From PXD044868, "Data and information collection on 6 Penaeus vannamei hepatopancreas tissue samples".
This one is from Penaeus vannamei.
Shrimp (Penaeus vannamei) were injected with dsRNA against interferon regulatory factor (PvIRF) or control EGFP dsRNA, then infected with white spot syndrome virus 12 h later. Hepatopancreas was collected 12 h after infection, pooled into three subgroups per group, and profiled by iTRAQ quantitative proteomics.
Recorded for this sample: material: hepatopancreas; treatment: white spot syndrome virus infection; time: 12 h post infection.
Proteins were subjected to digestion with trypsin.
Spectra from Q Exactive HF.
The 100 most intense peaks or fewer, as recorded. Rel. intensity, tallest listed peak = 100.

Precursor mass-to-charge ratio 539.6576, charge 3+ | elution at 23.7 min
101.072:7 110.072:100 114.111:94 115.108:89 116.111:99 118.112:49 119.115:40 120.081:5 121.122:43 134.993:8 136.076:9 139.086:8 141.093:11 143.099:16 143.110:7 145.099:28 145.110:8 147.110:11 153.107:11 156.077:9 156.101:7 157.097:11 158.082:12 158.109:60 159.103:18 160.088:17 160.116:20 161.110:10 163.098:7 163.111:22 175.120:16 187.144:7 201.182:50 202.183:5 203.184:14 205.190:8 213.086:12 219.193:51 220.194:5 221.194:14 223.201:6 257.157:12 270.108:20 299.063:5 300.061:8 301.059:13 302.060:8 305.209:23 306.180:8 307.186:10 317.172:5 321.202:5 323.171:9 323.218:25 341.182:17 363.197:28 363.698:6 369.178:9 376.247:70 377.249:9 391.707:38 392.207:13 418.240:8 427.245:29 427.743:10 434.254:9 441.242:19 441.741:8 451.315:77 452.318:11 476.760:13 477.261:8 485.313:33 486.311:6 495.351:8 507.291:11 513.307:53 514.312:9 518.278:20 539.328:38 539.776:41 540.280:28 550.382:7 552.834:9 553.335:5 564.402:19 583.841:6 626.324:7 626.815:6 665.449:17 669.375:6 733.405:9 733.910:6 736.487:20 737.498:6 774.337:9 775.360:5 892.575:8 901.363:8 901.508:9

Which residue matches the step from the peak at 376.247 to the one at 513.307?
Spacing 137.060 -> histidine (H), residue mass 137.059.

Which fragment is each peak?
451.315 = y1+ +K(+304.21), 564.402 = y2+ +I, 665.449 = y3+ +T, 736.487 = y4+ +A, 892.575 = y6+ +GV, 552.834 = y8++ +PD, 376.247 = b1+ +(+304.21)-A, 513.307 = b2+ +H, 257.157 = b2++, 363.197 = b4++ +PD, 391.707 = b5++ +G, 441.242 = b6++ +V, 476.760 = b7++ +A, 518.278 = b8-H2O++, 485.313 = a2+, 270.108 = int PDG, 369.178 = int PDGV, 110.072 = imm. H, 305.209 = cleaved tag, 114.111 = reporter, 115.108 = reporter, 116.111 = reporter, 118.112 = reporter, 119.115 = reporter, 121.122 = reporter, 363.698 = b4++ isotope, 377.249 = b1+ isotope, 392.207 = b5++ isotope, 441.741 = b6++ isotope, 452.318 = y1+ isotope, 477.261 = b7++ isotope, 514.312 = b2+ isotope, 553.335 = y8++ isotope

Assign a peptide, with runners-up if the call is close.
(+304.21)-AHPDGVATIK(+304.21), secure

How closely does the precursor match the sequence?
Compared with the calculated m/z (539.6575), the error amounts to +0.2 ppm.

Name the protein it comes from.
Putative microtubule-actin cross-linking factor 1 isoform X7 (C7M84_001425, A0A423TTQ8), residues 51 to 60.

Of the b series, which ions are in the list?
b1, b2, b4, b5, b6 and b7.

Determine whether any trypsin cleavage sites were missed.
None present.